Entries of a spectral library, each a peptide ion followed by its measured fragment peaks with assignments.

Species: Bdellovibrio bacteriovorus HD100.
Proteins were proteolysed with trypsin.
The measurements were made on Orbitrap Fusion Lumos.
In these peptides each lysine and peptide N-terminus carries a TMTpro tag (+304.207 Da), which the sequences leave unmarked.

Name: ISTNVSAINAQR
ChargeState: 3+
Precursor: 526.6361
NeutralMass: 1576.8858
peak_list:
  - {mz: 175.119, intensity: 12, ann: "y1"}
  - {mz: 195.655, intensity: 7}
  - {mz: 226.813, intensity: 9}
  - {mz: 226.829, intensity: 11}
  - {mz: 228.134, intensity: 3, ann: "internal IN"}
  - {mz: 272.692, intensity: 14}
  - {mz: 280.690, intensity: 3}
  - {mz: 285.682, intensity: 9}
  - {mz: 286.151, intensity: 7, ann: "y2-NH3"}
  - {mz: 288.203, intensity: 3}
  - {mz: 294.687, intensity: 6}
  - {mz: 299.171, intensity: 4, ann: "internal AIN"}
  - {mz: 303.178, intensity: 4, ann: "y2"}
  - {mz: 305.213, intensity: 7, ann: "whole tag"}
  - {mz: 337.214, intensity: 7}
  - {mz: 340.162, intensity: 3}
  - {mz: 342.703, intensity: 6}
  - {mz: 351.708, intensity: 5}
  - {mz: 357.188, intensity: 4, ann: "y3-NH3"}
  - {mz: 374.214, intensity: 11, ann: "y3"}
  - {mz: 378.730, intensity: 5}
  - {mz: 390.303, intensity: 8, ann: "a1"}
  - {mz: 418.298, intensity: 41, ann: "b1"}
  - {mz: 436.248, intensity: 4}
  - {mz: 445.753, intensity: 4}
  - {mz: 451.320, intensity: 5}
  - {mz: 471.229, intensity: 10, ann: "y4-NH3"}
  - {mz: 487.319, intensity: 16, ann: "b2-H2O"}
  - {mz: 488.257, intensity: 47, ann: "y4"}
  - {mz: 499.225, intensity: 4}
  - {mz: 505.330, intensity: 27, ann: "b2"}
  - {mz: 562.351, intensity: 4}
  - {mz: 570.355, intensity: 3}
  - {mz: 578.382, intensity: 4, ann: "a3"}
  - {mz: 580.363, intensity: 4}
  - {mz: 584.315, intensity: 3, ann: "y5-NH3"}
  - {mz: 588.367, intensity: 22, ann: "b3-H2O"}
  - {mz: 601.340, intensity: 41, ann: "y5"}
  - {mz: 606.378, intensity: 25, ann: "b3"}
  - {mz: 655.352, intensity: 3, ann: "y6-NH3"}
  - {mz: 672.377, intensity: 38, ann: "y6"}
  - {mz: 676.394, intensity: 3}
  - {mz: 692.427, intensity: 11, ann: "a4"}
  - {mz: 702.408, intensity: 9, ann: "b4-H2O"}
  - {mz: 720.420, intensity: 100, ann: "b4"}
  - {mz: 741.400, intensity: 3, ann: "y7-H2O"}
  - {mz: 742.385, intensity: 6, ann: "y7-NH3"}
  - {mz: 759.409, intensity: 87, ann: "y7"}
  - {mz: 791.493, intensity: 2, ann: "a5"}
  - {mz: 814.464, intensity: 2}
  - {mz: 819.491, intensity: 5, ann: "b5"}
  - {mz: 858.475, intensity: 7, ann: "y8"}
  - {mz: 868.466, intensity: 2}
  - {mz: 871.489, intensity: 2}
  - {mz: 888.510, intensity: 3, ann: "b6-H2O"}
  - {mz: 889.508, intensity: 4}
  - {mz: 906.526, intensity: 2, ann: "b6"}
  - {mz: 959.555, intensity: 2, ann: "b7-H2O"}
  - {mz: 960.536, intensity: 3, ann: "b7-NH3"}
  - {mz: 961.525, intensity: 1}
  - {mz: 973.534, intensity: 1}
  - {mz: 977.560, intensity: 1, ann: "b7"}
  - {mz: 978.555, intensity: 2, ann: "b7 isotope"}
  - {mz: 1071.625, intensity: 1}
Probability: 99%

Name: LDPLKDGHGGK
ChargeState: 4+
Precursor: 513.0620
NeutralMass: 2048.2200
peak_list:
  - {mz: 211.143, intensity: 5}
  - {mz: 213.074, intensity: 3}
  - {mz: 213.087, intensity: 56}
  - {mz: 226.817, intensity: 21}
  - {mz: 226.833, intensity: 6}
  - {mz: 230.169, intensity: 8}
  - {mz: 233.179, intensity: 5}
  - {mz: 284.124, intensity: 24}
  - {mz: 305.212, intensity: 8, ann: "whole tag"}
  - {mz: 324.227, intensity: 4}
  - {mz: 345.694, intensity: 4}
  - {mz: 351.714, intensity: 14, ann: "y4++"}
  - {mz: 362.705, intensity: 8}
  - {mz: 371.238, intensity: 16}
  - {mz: 380.224, intensity: 7, ann: "y5++"}
  - {mz: 381.212, intensity: 3}
  - {mz: 388.286, intensity: 7}
  - {mz: 392.245, intensity: 3}
  - {mz: 404.281, intensity: 4}
  - {mz: 417.243, intensity: 7}
  - {mz: 418.298, intensity: 11, ann: "b1"}
  - {mz: 428.420, intensity: 3}
  - {mz: 442.269, intensity: 3}
  - {mz: 451.320, intensity: 23, ann: "y1"}
  - {mz: 462.781, intensity: 8}
  - {mz: 506.303, intensity: 16, ann: "y9+++"}
  - {mz: 508.338, intensity: 9, ann: "y2"}
  - {mz: 530.328, intensity: 15}
  - {mz: 531.331, intensity: 16}
  - {mz: 533.325, intensity: 51, ann: "b2"}
  - {mz: 565.361, intensity: 47, ann: "y3"}
  - {mz: 630.032, intensity: 8}
  - {mz: 631.373, intensity: 11}
  - {mz: 643.412, intensity: 9}
  - {mz: 644.417, intensity: 12}
  - {mz: 645.898, intensity: 17, ann: "b6++"}
  - {mz: 674.409, intensity: 22, ann: "b7++"}
  - {mz: 678.385, intensity: 9}
  - {mz: 724.450, intensity: 3}
  - {mz: 740.465, intensity: 35}
  - {mz: 741.468, intensity: 100}
  - {mz: 745.570, intensity: 2}
  - {mz: 745.642, intensity: 3}
  - {mz: 758.469, intensity: 5, ann: "internal DPLK"}
  - {mz: 759.442, intensity: 8, ann: "y5"}
  - {mz: 811.504, intensity: 13}
  - {mz: 812.505, intensity: 57}
  - {mz: 815.490, intensity: 4, ann: "internal PLKDG"}
  - {mz: 863.406, intensity: 5}
  - {mz: 867.987, intensity: 4}
  - {mz: 868.418, intensity: 10}
  - {mz: 869.425, intensity: 25}
  - {mz: 874.463, intensity: 5, ann: "y6"}
  - {mz: 908.486, intensity: 3}
  - {mz: 909.508, intensity: 3}
  - {mz: 926.525, intensity: 7}
  - {mz: 927.532, intensity: 62}
  - {mz: 1002.454, intensity: 2}
  - {mz: 1202.658, intensity: 3}
  - {mz: 1440.922, intensity: 2}
  - {mz: 1485.266, intensity: 2}
Probability: 99%